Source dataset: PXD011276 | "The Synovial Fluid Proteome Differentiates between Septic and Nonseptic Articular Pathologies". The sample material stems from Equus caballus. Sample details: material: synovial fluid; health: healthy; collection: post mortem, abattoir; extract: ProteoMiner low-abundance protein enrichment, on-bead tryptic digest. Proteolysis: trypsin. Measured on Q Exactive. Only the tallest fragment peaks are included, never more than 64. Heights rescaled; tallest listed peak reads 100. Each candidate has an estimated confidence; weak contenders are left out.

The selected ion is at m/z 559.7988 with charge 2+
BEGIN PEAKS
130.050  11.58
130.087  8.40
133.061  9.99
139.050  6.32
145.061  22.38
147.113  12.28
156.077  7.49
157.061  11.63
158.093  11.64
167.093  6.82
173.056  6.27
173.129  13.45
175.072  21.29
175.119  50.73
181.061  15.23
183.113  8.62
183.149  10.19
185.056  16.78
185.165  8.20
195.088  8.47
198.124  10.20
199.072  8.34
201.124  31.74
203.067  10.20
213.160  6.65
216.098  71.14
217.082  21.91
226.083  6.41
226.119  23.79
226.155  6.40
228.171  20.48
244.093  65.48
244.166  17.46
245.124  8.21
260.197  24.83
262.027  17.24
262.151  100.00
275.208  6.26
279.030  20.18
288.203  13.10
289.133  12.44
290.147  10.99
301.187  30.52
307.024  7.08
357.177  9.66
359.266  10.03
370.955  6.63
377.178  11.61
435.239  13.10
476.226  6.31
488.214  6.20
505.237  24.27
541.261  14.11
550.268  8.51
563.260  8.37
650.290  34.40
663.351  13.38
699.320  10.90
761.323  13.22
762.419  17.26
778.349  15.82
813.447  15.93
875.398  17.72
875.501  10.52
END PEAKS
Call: (cam)-DAIVLDC(cam)KK - favoured, 80% / D(cam)AIVLDC(cam)KK - outside chance, 5%
Positional isomers that this scan does not fully resolve.
From protein: Complement component 4 binding protein alpha (C4BPA, A0A3Q2HVB6)
Organism: Equus caballus
Neutral mass: 1117.583 Da
Assigned peaks for the first candidate: 130.087 is y1-NH3 | 145.061 is a1 | 147.113 is y1 | 173.056 is b1 | 216.098 is a2 | 226.083 is b2-H2O | 244.093 is b2 | 275.208 is y2 | 357.177 is b3 | 435.239 is y3 | 550.268 is y4 | 663.351 is y5 | 762.419 is y6 | 875.501 is y7